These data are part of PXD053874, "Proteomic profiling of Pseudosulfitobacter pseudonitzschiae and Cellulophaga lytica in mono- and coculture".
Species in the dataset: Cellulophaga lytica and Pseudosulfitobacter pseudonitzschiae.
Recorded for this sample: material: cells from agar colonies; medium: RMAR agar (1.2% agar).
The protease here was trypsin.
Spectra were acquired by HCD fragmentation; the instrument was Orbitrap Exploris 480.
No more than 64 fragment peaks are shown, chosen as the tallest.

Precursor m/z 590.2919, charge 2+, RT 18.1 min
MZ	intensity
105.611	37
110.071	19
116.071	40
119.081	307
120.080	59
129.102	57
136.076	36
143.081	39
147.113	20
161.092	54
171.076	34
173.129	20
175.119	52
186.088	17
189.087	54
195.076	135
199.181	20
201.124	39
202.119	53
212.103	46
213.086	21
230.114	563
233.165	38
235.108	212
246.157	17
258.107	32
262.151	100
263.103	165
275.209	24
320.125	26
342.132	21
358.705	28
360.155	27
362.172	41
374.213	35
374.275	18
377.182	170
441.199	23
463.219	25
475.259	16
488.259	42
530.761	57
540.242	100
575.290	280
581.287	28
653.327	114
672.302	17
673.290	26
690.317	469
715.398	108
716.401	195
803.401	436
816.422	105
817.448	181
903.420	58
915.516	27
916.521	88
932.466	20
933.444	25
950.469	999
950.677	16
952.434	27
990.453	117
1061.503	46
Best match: TQFLDSNGAAR - 99%
Monoisotopic mass: 1178.5680 Da
Error: +1.1 ppm
Share of listed intensity explained: 56%
Bond coverage: 8 of 10
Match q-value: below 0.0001
Protein match: Tyrosine--tRNA ligase (tyrS, F0RE61)
Species: Cellulophaga lytica
Observed mass: 1178.569 Da
Order not fixed by the main ion series: T1-Q2, G8-A9
Peak assignments: Imm-F (120.080), int(AA) (143.081), y1 (175.119), a2 (202.119), b2-H2O (212.103), b2-NH3 (213.086), b2 (230.114), y2 (246.157), b3-NH3 (360.155), y4 (374.213), b3 (377.182), y5 (488.259), y10-H2O++ (530.761), y6 (575.290), prec-H2O++ (581.287), y7-H2O (672.302), y7-NH3 (673.290), y7 (690.317), y8 (803.401), y9-H2O (932.466), y9-NH3 (933.444), y9 (950.469), y10-NH3 (1061.503)
Another precursor seems to contribute: DFVTPEDVKK (2+), giving y1 (147.113), b2 (263.103), y2 (275.209), b3 (362.172), y3 (374.275), b4 (463.219), y6 (715.398), y8 (915.516)